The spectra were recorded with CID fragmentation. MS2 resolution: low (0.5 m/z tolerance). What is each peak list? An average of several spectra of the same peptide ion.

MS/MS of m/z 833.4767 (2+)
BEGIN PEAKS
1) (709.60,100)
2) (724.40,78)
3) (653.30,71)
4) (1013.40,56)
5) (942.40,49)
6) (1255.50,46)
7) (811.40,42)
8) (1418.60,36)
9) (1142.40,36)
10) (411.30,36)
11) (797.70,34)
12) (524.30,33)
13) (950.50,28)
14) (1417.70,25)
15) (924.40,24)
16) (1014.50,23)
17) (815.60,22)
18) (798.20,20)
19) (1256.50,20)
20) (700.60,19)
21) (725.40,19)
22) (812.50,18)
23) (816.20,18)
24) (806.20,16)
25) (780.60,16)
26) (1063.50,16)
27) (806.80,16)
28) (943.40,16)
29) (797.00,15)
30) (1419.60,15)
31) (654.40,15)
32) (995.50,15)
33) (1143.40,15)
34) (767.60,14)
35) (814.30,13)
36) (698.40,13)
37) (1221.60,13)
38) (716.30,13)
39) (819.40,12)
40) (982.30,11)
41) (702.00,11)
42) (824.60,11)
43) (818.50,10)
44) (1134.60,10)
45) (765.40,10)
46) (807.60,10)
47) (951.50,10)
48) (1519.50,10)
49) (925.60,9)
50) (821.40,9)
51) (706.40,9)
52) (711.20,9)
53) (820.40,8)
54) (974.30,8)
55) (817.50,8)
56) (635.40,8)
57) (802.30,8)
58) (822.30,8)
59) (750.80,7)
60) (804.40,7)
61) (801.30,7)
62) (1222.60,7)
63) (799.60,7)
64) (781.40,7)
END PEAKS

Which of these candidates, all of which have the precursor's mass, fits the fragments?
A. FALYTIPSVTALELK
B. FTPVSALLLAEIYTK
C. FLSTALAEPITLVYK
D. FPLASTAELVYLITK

B
b and y ions matched: 4 for A, 17 for B, 1 for C and 5 for D.

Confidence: almost certain, 99%
Annotated peaks:
411.30	y3
524.30	y4
635.40	y5-H2O
653.30	y5
654.40	y5 isotope
698.40	b7-H2O
709.60	y13++
716.30	b7
724.40	y6
725.40	y6 isotope
750.80	y14-H2O++
801.30	a8
811.40	b8-H2O
812.50	b8-H2O isotope
819.40	y7-H2O
824.60	p-H2O++
924.40	b9-H2O
925.60	b9-H2O isotope
942.40	b9
943.40	b9 isotope
950.50	y8
951.50	y8 isotope
995.50	b10-H2O
1013.40	b10
1014.50	b10 isotope
1063.50	y9
1134.60	y10
1142.40	b11
1143.40	b11 isotope
1221.60	y11
1222.60	y11 isotope
1255.50	b12
1256.50	b12 isotope
1417.70	y13
1418.60	b13
1419.60	b13 isotope